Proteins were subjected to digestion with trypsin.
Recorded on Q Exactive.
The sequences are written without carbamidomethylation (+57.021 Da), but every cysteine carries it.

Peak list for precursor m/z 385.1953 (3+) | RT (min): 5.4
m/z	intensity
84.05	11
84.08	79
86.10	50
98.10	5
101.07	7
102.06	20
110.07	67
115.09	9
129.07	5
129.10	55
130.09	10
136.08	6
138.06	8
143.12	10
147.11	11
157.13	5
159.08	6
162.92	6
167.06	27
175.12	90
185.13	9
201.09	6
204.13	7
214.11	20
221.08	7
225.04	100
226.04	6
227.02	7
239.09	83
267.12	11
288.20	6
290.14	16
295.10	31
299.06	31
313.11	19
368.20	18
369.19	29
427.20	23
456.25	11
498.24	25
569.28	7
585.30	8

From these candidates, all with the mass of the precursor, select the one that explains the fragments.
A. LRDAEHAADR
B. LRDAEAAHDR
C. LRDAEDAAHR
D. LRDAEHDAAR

Option B. Looking at matched b and y ions, we get 5 for A, 8 for B, 4 for C and 4 for D.

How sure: very strong
Labelled peaks: 175.12: y1; 290.14: y2; 427.20: y3; 214.11: y3 2+; 498.24: y4; 569.28: y5; 456.25: b4; 585.30: b5; 84.05: imm(E-H2O); 86.10: imm(L/I); 102.06: imm(E); 110.07: imm(H)